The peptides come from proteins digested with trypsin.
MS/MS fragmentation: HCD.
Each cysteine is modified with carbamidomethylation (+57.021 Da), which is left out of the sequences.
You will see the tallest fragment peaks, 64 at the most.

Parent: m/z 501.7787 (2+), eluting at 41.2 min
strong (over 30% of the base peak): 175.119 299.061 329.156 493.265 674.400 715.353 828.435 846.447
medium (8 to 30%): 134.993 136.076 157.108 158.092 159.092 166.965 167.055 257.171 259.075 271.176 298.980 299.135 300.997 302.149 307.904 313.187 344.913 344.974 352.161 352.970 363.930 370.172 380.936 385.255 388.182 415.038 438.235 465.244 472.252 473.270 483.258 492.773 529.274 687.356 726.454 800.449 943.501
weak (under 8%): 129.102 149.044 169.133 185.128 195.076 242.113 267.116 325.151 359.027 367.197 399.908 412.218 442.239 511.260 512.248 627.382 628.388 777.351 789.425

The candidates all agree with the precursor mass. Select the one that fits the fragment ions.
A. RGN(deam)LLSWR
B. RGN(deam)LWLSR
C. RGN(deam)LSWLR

The answer is C.

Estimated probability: 99%
Assignments: 493.265 precursor-NH3^2, 175.119 y1, 329.156 b3, 674.400 y5, 715.353 b6, 828.435 b7, 846.447 y7, 159.092 Imm-W, 687.356 a6, 492.773 precursor-H2O^2, 529.274 b5, 271.176 y2-NH3, 157.108 y1-H2O, 158.092 y1-NH3, 512.248 b5-NH3, 789.425 y6, 511.260 b5-H2O, 442.239 b4